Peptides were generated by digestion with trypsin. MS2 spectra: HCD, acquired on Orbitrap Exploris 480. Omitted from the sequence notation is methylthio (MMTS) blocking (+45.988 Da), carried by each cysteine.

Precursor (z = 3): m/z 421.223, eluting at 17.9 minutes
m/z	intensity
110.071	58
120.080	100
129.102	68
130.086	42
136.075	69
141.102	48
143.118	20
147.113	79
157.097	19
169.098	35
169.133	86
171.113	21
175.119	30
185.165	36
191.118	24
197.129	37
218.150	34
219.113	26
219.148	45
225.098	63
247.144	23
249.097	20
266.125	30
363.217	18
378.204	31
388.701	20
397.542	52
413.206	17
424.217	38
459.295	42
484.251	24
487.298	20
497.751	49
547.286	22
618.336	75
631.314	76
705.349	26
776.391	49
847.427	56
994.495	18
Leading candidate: APVFAAGDRTEK
Assignment confidence: 99%
PTMs: none | Molecular formula: C55H88N16O18 | Theoretical neutral mass: 1260.6463 Da | Bonds covered: 7 of 11 | Measured neutral mass: 1260.647 Da
Annotation:
110.071	58	?
120.080	100	imm(F)
129.102	68	y1-H2O
130.086	42	y1-NH3
136.075	69	?
141.102	48	a2
143.118	20	?
147.113	79	y1
157.097	19	?
169.098	35	b2
169.133	86	?
171.113	21	?
175.119	30	?
185.165	36	?
191.118	24	?
197.129	37	?
218.150	34	?
219.113	26	?
219.148	45	?
225.098	63	?
247.144	23	?
249.097	20	?
266.125	30	?
363.217	18	?
378.204	31	?
388.701	20	y7^2
397.542	52	y11^3
413.206	17	?
424.217	38	y8^2
459.295	42	?
484.251	24	?
487.298	20	?
497.751	49	y9^2
547.286	22	y10^2
618.336	75	?
631.314	76	?
705.349	26	y6
776.391	49	y7
847.427	56	y8
994.495	18	y9